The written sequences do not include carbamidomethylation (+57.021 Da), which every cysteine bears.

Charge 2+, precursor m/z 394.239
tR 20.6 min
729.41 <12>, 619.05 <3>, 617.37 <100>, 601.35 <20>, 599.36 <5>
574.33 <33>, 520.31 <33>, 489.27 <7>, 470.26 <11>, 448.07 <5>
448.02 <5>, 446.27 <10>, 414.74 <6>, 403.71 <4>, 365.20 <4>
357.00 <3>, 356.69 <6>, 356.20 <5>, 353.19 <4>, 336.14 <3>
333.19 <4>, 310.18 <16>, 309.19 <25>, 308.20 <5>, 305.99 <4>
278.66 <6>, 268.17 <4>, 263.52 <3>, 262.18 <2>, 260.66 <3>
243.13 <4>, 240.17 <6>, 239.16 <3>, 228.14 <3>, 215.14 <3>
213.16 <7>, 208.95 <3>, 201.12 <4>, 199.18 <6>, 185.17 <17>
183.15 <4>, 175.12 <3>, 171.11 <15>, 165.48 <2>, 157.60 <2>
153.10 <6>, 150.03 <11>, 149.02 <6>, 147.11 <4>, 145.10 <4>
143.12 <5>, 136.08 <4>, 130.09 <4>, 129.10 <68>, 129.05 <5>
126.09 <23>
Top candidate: [Acetyl]-KPPIYK
Confidence: 90%
Formula: C39H62N8O9 | Intensity explained: 51% | Order taken from the database: P3-I4
Explained peaks:
ion	m/z
y1	147.11
y2	310.18
y4	520.31
y4++	260.66
y5	617.37
y5++	309.19
b1	171.11
b2	268.17
y1-H2O	129.10
y1-NH3	130.09
a1	143.12
a2	240.17
int PPI	308.20
immonium Y	136.08

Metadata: Derived from Homo sapiens. The peptides come from proteins digested with trypsin. Fragment ions were generated by HCD.